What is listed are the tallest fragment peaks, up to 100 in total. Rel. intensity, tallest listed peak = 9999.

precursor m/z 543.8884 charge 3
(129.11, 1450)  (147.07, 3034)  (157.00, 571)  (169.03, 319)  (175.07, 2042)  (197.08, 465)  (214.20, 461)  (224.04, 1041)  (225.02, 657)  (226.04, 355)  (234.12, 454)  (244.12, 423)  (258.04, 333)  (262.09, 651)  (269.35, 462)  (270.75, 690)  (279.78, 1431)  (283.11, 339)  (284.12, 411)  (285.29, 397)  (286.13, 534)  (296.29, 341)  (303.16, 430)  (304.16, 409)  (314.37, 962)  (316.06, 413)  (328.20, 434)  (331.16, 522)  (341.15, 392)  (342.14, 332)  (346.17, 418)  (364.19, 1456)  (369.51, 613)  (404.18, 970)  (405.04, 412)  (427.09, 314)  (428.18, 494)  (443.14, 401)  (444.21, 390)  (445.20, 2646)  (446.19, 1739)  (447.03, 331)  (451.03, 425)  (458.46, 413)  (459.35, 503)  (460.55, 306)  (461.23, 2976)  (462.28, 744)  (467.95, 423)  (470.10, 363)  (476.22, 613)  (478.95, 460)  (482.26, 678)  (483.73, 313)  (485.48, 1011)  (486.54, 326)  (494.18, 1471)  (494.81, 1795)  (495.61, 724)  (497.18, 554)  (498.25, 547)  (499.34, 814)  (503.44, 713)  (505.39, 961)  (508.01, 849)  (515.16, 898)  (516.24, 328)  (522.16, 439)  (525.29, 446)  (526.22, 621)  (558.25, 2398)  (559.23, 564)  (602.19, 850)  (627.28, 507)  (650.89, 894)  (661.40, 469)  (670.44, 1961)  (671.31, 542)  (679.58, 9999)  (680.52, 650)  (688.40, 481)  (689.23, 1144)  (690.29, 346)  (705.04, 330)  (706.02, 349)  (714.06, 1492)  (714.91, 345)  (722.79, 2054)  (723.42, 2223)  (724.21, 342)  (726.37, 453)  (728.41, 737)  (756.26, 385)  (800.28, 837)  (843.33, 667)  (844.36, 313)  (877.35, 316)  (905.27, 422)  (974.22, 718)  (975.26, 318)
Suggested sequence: SSGGREDSES(ph)PGTQR
Probability correct: 0.98
Modified residues: phosphorylation on S10 | Molecular formula: C58H97N22O31P | Mass error: +0.4 ppm | Share of listed intensity explained: 42% | Protein: Jupiter microtubule associated homolog 1 (Jpt1, P97825) | Location: 70-84
Fragment annotation:
147.07	a2
175.07	y1 or b2
279.78	y5++
286.13	y2-NH3
303.16	y2
314.37	y6-H3PO4++
404.18	y3
445.20	b5
461.23	y4
462.28	y4 13C
515.16	y14+++
558.25	y5
559.23	y5 13C
627.28	y6-H3PO4
650.89	y12-H3PO4++
679.58	b14-H3PO4++ or y13-H3PO4++
689.23	b7
690.29	b7 13C
722.79	y14-H3PO4++
843.33	y8-H3PO4
844.36	y8-H3PO4 13C
905.27	b9

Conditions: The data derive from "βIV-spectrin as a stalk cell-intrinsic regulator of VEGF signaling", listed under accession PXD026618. The material is from Mus musculus. The sample: material: endothelial cells; extract: phosphopeptide enrichment, Fe-NTA. These spectra were measured on Orbitrap Fusion Lumos. MS2 resolution: low (0.5 m/z tolerance).